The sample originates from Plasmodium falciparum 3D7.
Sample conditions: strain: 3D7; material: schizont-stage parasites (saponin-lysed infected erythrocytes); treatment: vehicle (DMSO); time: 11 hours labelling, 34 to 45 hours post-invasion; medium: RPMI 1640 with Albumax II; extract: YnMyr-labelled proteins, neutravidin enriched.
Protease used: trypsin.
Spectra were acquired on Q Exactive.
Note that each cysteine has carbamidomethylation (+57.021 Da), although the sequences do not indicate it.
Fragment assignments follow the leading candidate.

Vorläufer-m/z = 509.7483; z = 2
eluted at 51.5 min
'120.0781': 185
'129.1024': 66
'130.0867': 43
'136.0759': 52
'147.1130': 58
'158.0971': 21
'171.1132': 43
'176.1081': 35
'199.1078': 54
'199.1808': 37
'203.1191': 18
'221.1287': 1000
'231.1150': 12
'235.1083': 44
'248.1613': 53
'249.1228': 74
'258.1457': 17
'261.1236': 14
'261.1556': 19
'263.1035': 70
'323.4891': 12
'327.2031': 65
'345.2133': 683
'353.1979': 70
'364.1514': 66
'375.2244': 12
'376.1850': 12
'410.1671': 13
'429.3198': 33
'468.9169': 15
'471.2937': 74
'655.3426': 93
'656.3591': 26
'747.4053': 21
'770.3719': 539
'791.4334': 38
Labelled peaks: 120.0781 -> imm(F), 129.1024 -> y1-H2O, 130.0867 -> y1-NH3, 136.0759 -> imm(Y), 147.1130 -> y1, 171.1132 -> int(PT-CO), 199.1078 -> int(PT), 221.1287 -> a2, 231.1150 -> b2-H2O, 235.1083 -> int(FD-CO), 248.1613 -> y2, 249.1228 -> b2, 261.1236 -> int(YP), 263.1035 -> int(FD), 327.2031 -> y3-H2O, 345.2133 -> y3, 364.1514 -> b3, 655.3426 -> y5, 770.3719 -> y6
Top hit: TFDFYPTK
P(correct): 99%
Mods: none
Elemental formula: C50H67N9O14
Precursor mass error: +1.3 ppm
Share of listed intensity explained: 87%
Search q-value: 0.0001
Organism: Plasmodium falciparum
Neutral mass: 1017.482 Da
Residues whose order the peaks leave open: T1-F2, F4-Y5